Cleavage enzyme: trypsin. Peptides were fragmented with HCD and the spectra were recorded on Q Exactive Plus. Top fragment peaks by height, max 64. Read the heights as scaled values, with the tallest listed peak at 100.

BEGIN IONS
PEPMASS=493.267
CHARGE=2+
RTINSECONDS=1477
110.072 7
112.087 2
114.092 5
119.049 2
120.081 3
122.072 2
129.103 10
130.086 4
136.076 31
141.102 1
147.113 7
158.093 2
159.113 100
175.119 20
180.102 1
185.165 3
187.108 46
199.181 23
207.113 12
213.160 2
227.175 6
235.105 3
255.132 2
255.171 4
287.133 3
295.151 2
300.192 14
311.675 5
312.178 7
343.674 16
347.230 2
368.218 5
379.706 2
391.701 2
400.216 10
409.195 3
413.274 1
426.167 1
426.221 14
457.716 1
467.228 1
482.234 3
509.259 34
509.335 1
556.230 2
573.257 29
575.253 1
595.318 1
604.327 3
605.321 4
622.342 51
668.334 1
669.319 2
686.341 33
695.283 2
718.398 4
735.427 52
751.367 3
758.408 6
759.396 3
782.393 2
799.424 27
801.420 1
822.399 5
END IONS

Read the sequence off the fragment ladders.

Converting the precursor at m/z 493.267 (2+) to neutral mass gives 984.519 Da.

Series: y; read from: C-terminus; start: water plus a proton (19.018):
y1 175.119: +156.101 = R
y2 312.178: +137.059 = H
y3 426.221: +114.043 = N
y4 573.257: +147.036 = M(+15.99)
y5 686.341: +113.084 = L/I
y6 799.424: +113.083 = L/I
Last y ion to whole peptide (MH+): 186.10 = a mass that would fit S + V

b series, read from the N-terminus, beginning at a proton (1.007):
b2 187.108: +186.101 = a mass that would fit S + V
b3 300.192: +113.084 = L/I
b4 413.274: +113.082 = L/I

Result: <186.101>LLM[Oxidation]NHR, incomplete where a mass is shown. L stands for leucine or isoleucine, which have the same mass.

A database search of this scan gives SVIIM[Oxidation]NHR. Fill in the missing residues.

186.101 Da is SV, whose residues add up to 186.100.
Calculated mass 984.517 Da; observed 984.519 Da.

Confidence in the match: 99%
Fragment matches:
175.119 → y1 +R
312.178 → y2 +H
426.221 → y3 +N
573.257 → y4 +M[Oxidation]
287.133 → y4++
686.341 → y5 +I
343.674 → y5++
799.424 → y6 +I
400.216 → y6++
187.108 → b2 +SV
300.192 → b3 +I
413.274 → b4 +I
158.093 → y1-NH3
295.151 → y2-NH3
409.195 → y3-NH3
509.259 → y4-CH4SO
556.230 → y4-NH3
255.132 → y4-CH4SO++
622.342 → y5-CH4SO
669.319 → y5-NH3
311.675 → y5-CH4SO++
735.427 → y6-CH4SO
782.393 → y6-NH3
368.218 → y6-CH4SO++
391.701 → y6-NH3++
159.113 → a2
185.165 → internal VI-CO
199.181 → internal II-CO
213.160 → internal VI
227.175 → internal II
110.072 → immonium H
112.087 → immonium R-NH3